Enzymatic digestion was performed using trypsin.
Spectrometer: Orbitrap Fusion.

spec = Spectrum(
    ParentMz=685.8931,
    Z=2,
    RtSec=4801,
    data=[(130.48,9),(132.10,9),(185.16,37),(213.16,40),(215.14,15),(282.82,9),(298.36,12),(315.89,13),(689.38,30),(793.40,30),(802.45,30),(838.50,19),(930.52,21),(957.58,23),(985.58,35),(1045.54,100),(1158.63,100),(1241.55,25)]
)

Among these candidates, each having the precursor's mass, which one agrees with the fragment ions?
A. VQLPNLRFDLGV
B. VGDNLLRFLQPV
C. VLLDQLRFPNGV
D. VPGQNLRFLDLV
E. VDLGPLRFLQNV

(C)
Ion matches (b and y): 0 for A, 1 for B, 8 for C, 0 for D and 0 for E.

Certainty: near certain
What each peak is: y(6) 689.38, y(7) +L 802.45, y(8) +Q 930.52, y(9) +D 1045.54, y(10) +L 1158.63, b(2) +VL 213.16, b(7) 838.50, b(8) +F 985.58, a(2) 185.16, a(8) 957.58